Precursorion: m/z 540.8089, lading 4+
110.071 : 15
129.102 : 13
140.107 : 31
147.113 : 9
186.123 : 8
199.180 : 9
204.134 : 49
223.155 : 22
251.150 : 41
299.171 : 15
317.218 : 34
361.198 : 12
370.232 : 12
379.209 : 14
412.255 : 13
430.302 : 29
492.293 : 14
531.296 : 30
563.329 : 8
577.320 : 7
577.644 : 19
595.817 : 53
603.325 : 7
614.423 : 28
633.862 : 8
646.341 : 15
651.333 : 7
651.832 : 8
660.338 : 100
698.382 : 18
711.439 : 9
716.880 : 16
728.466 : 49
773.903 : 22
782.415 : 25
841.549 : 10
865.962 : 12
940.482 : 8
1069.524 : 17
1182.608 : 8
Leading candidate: HLQLAIRNDEELNK[Propionyl]LLGK
Conf.: 90%
Formula: C95H162N28O29; Precursor error: +0.1 ppm; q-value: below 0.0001; Residues whose order the peaks leave open: H1-L2, I6-D9
Identified fragments:
110.071 : 15 imm(H)
129.102 : 13 y1-H2O
140.107 : 31 ?
147.113 : 9 y1
186.123 : 8 y2-H2O
199.180 : 9 ?
204.134 : 49 y2
223.155 : 22 a2
251.150 : 41 b2
299.171 : 15 NK[Propionyl] internal
317.218 : 34 y3
361.198 : 12 b3-H2O
370.232 : 12 ?
379.209 : 14 b3
412.255 : 13 LNK[Propionyl] internal
430.302 : 29 y4
492.293 : 14 b4
531.296 : 30 b9²⁺
563.329 : 8 b5
577.320 : 7 ?
577.644 : 19 b14³⁺
595.817 : 53 b10²⁺
603.325 : 7 ?
614.423 : 28 y5
633.862 : 8 ?
646.341 : 15 ?
651.333 : 7 b11-H2O²⁺
651.832 : 8 b11-NH3²⁺
660.338 : 100 b11²⁺
698.382 : 18 ?
711.439 : 9 y6-NH3
716.880 : 16 b12²⁺
728.466 : 49 y6
773.903 : 22 b13²⁺
782.415 : 25 ?
841.549 : 10 y7
865.962 : 12 b14²⁺
940.482 : 8 ?
1069.524 : 17 ?
1182.608 : 8 ?

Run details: Species listed for the study: Escherichia coli and Homo sapiens. Proteins were digested with trypsin. Note that the data were acquired on Orbitrap Eclipse with HCD fragmentation.